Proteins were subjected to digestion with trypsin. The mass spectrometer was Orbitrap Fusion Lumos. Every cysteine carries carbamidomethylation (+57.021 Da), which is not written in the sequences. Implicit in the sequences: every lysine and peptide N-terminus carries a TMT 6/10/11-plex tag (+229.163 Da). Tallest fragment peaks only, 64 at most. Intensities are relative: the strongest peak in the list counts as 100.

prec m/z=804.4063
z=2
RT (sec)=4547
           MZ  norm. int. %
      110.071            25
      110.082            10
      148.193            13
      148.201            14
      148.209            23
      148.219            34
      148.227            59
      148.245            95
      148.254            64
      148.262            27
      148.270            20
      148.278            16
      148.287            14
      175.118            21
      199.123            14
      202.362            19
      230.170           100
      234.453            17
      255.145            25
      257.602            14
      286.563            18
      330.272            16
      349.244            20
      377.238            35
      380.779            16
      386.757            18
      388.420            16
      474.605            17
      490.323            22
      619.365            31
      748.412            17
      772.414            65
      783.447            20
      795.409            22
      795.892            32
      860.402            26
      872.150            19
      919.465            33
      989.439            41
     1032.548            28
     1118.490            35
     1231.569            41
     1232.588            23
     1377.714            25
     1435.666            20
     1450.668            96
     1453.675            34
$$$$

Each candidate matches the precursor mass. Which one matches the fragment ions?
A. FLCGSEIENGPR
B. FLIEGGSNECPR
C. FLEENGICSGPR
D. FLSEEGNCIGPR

C

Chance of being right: 99%
Identified fragments: y1 = 175.118, tag ion = 230.170, y2-17 = 255.145, a1 = 349.244, b1 = 377.238, b2 = 490.323, b3 = 619.365, b4 = 748.412, precursor-18^2 = 795.409, precursor-17^2 = 795.892, y8 = 860.402, b6 = 919.465, y9 = 989.439, b7 = 1032.548, y10 = 1118.490, y11 = 1231.569